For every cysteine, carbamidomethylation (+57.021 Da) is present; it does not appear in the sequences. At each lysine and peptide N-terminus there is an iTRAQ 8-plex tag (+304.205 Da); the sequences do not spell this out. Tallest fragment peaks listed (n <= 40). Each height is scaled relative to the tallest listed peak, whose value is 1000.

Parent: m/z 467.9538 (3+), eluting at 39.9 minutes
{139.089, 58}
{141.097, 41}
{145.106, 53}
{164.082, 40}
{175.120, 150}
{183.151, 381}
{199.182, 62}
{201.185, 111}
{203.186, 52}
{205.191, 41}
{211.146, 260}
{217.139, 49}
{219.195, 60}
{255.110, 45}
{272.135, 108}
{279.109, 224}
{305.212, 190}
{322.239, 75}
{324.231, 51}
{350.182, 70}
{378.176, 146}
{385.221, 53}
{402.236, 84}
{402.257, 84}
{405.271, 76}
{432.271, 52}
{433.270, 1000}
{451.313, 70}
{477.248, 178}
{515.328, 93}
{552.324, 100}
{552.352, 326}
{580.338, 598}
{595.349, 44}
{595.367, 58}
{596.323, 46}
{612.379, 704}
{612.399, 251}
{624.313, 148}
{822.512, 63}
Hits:
* QFPIPLINR (99%)
PTMs: only the fixed ones
Elemental formula: C59[13C]7H108N17[15N]O15
Monoisotopic mass: 1400.8447 Da
Explained intensity: 49%
Bonds covered: 5 of 8
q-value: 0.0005
From protein: Ring finger protein 213 (RNF213, A0ABI7Z923)
Position in protein: 3228-3236
Organism: Felis catus
Measured neutral mass: 1400.840 Da
Annotation: b1+ at 433.270, y5+ at 612.379, b2+ at 580.338, tag ion at 305.212, y1+ at 175.120, y2-NH3+ at 272.135, y4+ at 515.328, a1+ at 405.271, y7+ at 822.512, y3-NH3+ at 385.221, y5-NH3+ at 595.349

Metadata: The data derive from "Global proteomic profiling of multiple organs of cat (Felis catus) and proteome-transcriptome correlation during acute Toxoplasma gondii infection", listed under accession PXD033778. The sample analysed here came from Felis catus. Experimental condition: time: 7 days post-infection. The peptides come from proteins digested with trypsin. Mass spectrometer: TripleTOF 5600.